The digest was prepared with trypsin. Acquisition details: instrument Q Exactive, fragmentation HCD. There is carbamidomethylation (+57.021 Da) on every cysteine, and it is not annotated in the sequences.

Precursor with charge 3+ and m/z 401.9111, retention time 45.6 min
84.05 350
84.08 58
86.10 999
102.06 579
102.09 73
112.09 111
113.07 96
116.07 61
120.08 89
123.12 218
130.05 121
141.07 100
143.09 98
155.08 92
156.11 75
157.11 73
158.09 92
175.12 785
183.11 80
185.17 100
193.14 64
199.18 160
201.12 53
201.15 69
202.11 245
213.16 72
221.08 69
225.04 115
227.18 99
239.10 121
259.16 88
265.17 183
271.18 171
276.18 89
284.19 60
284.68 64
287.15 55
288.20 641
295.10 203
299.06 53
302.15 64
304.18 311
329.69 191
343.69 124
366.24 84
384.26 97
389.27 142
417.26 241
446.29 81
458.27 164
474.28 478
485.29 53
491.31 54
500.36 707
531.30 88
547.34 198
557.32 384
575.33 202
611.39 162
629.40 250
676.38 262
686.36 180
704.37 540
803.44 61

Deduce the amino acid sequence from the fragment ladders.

At charge 3+, a precursor m/z of 401.9111 gives a neutral mass of 1202.711 Da.

Reading from the C-terminal end, the y series starts at water plus a proton (19.018):
y1 175.12: +156.10 = R
y2 288.20: +113.08 = L/I
y4 500.36: +212.16 = a gap that may be L/I + V (this step gives no order)
y5 629.40: +129.04 = E
From the final y ion to the whole peptide (MH+): 574.32 = a stretch that the mass alone does not identify

b ladder as read from the N-terminus, with a proton (1.007) as the base:
b2 304.18: +303.17 = a gap that may be F + R (this step gives no order)
b3 417.26: +113.08 = L/I
b4 474.28: +57.02 = G
b5 575.33: +101.05 = T
b6 704.37: +129.04 = E
b7 803.44: +99.07 = V
From the last b ion up to MH+ less water: 382.27 = a stretch that the mass alone does not identify

Given the precursor mass, the b ion at 803.44 and the y ion at 288.20 break bonds that are 113.09 apart: L/I

Partial sequence: [303.17 Da]LGTEVLLR. Any L could be I.

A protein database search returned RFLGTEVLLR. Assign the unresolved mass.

303.17 Da is RF, whose residues add up to 303.170.
The whole peptide comes to 1202.714 Da, against 1202.711 measured.

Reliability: high, 99%
Marked peaks: 175.12 y1, 288.20 y2, 201.15 y3(2+), 500.36 y4, 629.40 y5, 304.18 b2, 417.26 b3, 474.28 b4, 575.33 b5, 704.37 b6, 803.44 b7, 157.11 y1-H2O, 158.09 y1-NH3, 271.18 y2-NH3, 384.26 y3-NH3, 611.39 y5-H2O, 287.15 b2-NH3, 557.32 b5-H2O, 686.36 b6-H2O, 343.69 b6-H2O(2+), 276.18 a2, 389.27 a3, 446.29 a4, 547.34 a5, 676.38 a6, 185.17 int VL-CO, 199.18 int LL-CO, 213.16 int VL, 227.18 int LL, 84.05 imm E-H2O, 86.10 imm L/I, 102.06 imm E, 112.09 imm R-NH3, 120.08 imm F